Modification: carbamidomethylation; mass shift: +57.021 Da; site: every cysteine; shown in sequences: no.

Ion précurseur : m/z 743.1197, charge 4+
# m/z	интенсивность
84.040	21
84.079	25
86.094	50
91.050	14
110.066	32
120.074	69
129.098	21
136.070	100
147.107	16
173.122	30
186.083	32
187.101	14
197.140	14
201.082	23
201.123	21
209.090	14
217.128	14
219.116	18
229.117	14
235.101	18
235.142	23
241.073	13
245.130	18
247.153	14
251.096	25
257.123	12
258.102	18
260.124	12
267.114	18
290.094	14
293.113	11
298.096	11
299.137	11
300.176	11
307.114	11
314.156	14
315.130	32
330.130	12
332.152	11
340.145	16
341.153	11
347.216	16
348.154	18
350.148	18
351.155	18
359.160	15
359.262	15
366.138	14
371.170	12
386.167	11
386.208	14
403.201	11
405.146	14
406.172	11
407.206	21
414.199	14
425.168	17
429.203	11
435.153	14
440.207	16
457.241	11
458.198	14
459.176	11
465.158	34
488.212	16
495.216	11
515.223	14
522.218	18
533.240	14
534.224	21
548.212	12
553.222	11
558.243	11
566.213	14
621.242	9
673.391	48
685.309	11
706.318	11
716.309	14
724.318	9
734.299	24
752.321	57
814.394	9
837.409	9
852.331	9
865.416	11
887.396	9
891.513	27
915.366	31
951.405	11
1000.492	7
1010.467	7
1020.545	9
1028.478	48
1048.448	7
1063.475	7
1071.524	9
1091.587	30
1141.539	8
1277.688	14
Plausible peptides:
- KDDTEYYLLSSDYVSVAEFAGQEVLK: 0.90
Elemental formula: C134H201N29O47
Share of listed intensity explained: 31%
Bonds covered: 11 of 25
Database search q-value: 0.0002
Fragment ions: 84.079 is immonium K-NH3, 86.094 is immonium L/I, 257.123 is AGQ internal, 300.176 is y5-NH3^2, 315.130 is GQE internal, 341.153 is b3-H2O, 348.154 is AEF internal, 359.160 is b3, 359.262 is y3, 366.138 is SDY internal, 386.167 is AGQE internal, 414.199 is GQEV internal, 458.198 is b7^2, 673.391 is y6, 724.318 is a6, 734.299 is b6-H2O, 752.321 is b6, 887.396 is a7, 891.513 is y8, 915.366 is b7, 1010.467 is b8-H2O, 1020.545 is y9, 1028.478 is b8, 1091.587 is y10, 1141.539 is b9, 1277.688 is y12

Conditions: Peptides were generated by digestion with trypsin.